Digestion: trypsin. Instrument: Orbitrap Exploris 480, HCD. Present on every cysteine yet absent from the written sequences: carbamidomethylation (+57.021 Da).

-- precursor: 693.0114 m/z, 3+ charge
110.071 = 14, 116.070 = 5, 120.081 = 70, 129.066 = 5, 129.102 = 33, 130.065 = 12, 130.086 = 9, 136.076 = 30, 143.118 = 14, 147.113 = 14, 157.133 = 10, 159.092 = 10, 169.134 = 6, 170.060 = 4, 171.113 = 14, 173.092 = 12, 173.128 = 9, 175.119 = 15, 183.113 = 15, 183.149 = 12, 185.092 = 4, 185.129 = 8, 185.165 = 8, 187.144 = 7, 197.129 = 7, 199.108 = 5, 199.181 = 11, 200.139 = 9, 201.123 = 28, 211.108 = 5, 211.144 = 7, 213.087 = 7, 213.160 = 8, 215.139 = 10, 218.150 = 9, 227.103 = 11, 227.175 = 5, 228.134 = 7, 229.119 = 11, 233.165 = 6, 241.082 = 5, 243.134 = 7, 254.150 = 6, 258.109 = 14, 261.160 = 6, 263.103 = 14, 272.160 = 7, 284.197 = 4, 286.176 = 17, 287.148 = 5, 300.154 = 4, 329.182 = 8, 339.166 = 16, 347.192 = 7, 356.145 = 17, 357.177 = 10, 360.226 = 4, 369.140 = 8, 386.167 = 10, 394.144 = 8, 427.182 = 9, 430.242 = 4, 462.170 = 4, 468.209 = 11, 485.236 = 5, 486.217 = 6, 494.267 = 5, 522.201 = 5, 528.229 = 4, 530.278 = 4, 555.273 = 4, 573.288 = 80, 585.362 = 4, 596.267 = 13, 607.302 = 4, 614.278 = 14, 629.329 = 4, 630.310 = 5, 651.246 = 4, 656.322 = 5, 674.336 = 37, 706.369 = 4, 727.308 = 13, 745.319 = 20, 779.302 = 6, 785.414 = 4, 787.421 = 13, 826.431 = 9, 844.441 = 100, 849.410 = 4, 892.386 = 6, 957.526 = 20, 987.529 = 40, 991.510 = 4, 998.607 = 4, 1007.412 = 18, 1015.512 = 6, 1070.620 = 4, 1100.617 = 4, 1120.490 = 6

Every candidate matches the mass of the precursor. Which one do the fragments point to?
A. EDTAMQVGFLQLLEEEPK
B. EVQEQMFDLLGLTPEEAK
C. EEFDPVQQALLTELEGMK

B, peptide EVQEQMFDLLGLTPEEAK.

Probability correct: 99%
What each peak is: 120.081 -> immonium F, 129.102 -> y1-H2O, 130.086 -> y1-NH3, 143.118 -> int. LG-CO, 147.113 -> y1, 171.113 -> int. LG, 187.144 -> int. LT-CO, 197.129 -> int. LT-H2O, 199.108 -> int. TP, 199.181 -> int. LL-CO, 200.139 -> y2-H2O, 201.123 -> a2, 211.108 -> b2-H2O, 215.139 -> int. LT, 218.150 -> y2, 227.103 -> int. PE, 227.175 -> int. LL, 228.134 -> int. VQ, 229.119 -> b2, 254.150 -> int. GLT-H2O, 258.109 -> int. QE, 263.103 -> int. FD, 272.160 -> int. GLT, 284.197 -> int. LLG, 287.148 -> y5++, 329.182 -> a3, 339.166 -> b3-H2O, 347.192 -> y3, 356.145 -> int. PEE, 357.177 -> b3, 386.167 -> int. QEQ, 394.144 -> int. MFD, 427.182 -> int. PEEA, 468.209 -> b4-H2O, 485.236 -> int. VQEQ, 486.217 -> b4, 522.201 -> int. QMFD, 555.273 -> y5-H2O, 573.288 -> y5, 596.267 -> b5-H2O, 614.278 -> b5, 656.322 -> y6-H2O, 674.336 -> y6, 727.308 -> b6-H2O, 745.319 -> b6, 787.421 -> y7, 826.431 -> y8-H2O, 844.441 -> y8, 892.386 -> b7, 957.526 -> y9, 1007.412 -> b8, 1120.490 -> b9